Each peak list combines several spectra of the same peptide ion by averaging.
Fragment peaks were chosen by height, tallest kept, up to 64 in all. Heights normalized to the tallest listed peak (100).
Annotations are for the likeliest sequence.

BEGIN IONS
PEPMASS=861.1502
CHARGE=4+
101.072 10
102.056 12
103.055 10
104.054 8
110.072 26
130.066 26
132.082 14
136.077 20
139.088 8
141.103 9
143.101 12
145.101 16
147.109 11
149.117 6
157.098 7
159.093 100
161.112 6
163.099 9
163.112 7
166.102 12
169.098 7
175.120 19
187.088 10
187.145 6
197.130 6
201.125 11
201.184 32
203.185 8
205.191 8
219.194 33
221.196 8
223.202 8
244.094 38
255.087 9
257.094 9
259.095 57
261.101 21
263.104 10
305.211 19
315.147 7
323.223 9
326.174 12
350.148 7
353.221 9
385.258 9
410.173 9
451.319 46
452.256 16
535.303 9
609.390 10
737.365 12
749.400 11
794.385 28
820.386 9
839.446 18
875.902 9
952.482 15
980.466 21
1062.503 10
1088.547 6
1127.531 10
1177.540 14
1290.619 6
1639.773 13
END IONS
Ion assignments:
101.072  Q immonium
102.056  E immonium
110.072  H immonium
159.093  W immonium
175.120  y1
305.211  whole tag
350.148  PDH internal
385.258  y3
410.173  FFD internal
535.303  b2
737.365  b4
794.385  b5
820.386  y13 2+
875.902  y14-NH3 2+
952.482  a6
980.466  b6
1062.503  y8
1127.531  b7
1177.540  y9
1290.619  y10
1639.773  y13
Best candidate: [iTRAQ8plex]-TESDGWFFDVWQPDHIDTTEC[Carbamidomethyl]WPLR 90%
Modifications: an iTRAQ 8-plex tag on the N-terminus and carbamidomethylation on C21
Intensity explained: 38%
Taxon: Escherichia coli

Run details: This sample is of Escherichia coli origin. Fragmentation type: HCD.